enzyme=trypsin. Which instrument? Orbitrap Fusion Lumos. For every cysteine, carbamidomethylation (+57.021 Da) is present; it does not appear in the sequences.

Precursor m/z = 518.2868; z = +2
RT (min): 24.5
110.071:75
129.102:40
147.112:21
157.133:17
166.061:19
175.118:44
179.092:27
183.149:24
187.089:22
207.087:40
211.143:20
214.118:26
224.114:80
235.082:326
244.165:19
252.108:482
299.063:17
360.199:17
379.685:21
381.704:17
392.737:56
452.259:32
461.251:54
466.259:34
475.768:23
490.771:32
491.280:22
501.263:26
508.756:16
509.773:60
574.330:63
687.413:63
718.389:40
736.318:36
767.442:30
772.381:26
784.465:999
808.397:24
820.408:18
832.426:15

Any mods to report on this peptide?
No reportable modification.

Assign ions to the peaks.
y(1) +R (175.118); y(3) +GQ (360.199); y(5) +LT (574.330); y(6) +L (687.413); y(7) +P (784.465); y(7)++ (392.737); b(2) +NH (252.108); y(7)-NH3 (767.442); y(8)-H2O++ (452.259); b(2)-NH3 (235.082); a(2) (224.114); precursor-NH3++ (509.773); int. PL-CO (183.149); int. PL (211.143); immonium H (110.071)

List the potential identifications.
#1 NHPLLTGQR - 99%